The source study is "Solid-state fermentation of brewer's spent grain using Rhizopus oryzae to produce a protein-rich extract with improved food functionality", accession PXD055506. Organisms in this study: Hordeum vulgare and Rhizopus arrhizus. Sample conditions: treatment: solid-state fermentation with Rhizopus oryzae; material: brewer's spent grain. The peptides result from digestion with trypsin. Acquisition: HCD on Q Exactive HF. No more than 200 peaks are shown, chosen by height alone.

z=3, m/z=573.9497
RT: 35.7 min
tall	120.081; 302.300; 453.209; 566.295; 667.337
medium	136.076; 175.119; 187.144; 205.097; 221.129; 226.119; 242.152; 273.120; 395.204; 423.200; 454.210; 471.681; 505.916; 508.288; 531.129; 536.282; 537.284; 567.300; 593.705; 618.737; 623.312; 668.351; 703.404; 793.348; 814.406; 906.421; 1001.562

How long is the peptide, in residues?
15 residues long.

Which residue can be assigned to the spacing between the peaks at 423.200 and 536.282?
The residue matching the gap of 113.082 is leucine or isoleucine (L/I), residue mass 113.084.

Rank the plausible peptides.
#1 GLDHIPSGEFTLYDR (confidence 99%)

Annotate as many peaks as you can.
immonium F	120.081
immonium Y	136.076
y1	175.119
y2-NH3	273.120
a4	395.204
b4	423.200
y3	453.209
y3 13C	454.210
a5	508.288
b5	536.282
b5 13C	537.284
y4	566.295
y4 13C	567.300
y5	667.337
y6	814.406
b9	906.421

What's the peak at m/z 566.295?
Peak at m/z 566.295, assigned y4: the last 4 residues (LYDR), charge 1+.

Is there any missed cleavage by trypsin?
No missed cleavages.

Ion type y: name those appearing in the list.
y1, y3, y4, y5 and y6.